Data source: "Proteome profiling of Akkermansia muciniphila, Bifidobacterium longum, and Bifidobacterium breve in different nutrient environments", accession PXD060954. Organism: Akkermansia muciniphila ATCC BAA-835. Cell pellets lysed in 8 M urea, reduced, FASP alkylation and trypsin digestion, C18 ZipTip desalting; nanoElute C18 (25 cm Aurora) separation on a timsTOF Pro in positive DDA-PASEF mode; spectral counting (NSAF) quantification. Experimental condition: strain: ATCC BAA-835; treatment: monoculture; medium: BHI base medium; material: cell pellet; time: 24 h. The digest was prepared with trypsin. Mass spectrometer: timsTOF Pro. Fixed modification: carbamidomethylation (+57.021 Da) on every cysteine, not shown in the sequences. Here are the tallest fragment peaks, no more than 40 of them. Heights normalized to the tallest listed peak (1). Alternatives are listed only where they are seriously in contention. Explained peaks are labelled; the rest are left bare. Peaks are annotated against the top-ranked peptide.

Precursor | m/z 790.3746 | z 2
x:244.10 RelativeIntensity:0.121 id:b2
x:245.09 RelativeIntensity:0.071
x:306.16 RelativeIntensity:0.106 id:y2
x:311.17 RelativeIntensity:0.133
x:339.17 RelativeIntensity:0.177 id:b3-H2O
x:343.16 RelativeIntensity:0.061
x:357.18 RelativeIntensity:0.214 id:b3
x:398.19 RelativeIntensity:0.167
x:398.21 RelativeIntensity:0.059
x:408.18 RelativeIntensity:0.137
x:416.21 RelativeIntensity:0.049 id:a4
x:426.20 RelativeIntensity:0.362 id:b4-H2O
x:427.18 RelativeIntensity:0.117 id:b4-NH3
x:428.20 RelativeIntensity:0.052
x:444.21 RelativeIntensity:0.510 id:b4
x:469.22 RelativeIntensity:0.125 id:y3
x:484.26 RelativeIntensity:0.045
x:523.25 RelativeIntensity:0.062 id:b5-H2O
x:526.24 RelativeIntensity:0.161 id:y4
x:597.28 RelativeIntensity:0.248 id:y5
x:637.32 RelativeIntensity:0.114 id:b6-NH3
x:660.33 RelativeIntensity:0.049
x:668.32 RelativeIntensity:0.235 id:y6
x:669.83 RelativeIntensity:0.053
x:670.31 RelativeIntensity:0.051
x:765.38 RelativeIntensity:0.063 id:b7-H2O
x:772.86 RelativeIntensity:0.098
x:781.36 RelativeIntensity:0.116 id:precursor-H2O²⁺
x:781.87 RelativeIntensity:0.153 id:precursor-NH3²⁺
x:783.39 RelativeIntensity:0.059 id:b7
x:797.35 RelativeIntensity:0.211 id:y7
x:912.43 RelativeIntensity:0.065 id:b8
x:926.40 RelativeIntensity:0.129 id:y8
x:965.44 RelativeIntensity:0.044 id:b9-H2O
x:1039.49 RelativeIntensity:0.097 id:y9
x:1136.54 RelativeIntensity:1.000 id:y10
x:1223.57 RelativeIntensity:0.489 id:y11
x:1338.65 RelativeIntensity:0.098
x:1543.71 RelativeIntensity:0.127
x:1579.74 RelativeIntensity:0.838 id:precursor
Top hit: ENLSPLEEAAGYMR
Estimated confidence: 99%
Modifications: none
Calculated monoisotopic mass: 1578.7348 Da
Explained intensity: 83%
Backbone bonds with an ion: 11 of 13
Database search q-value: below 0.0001
Organism: Akkermansia muciniphila
Order not shown by the fragments: E1-N2, M13-R14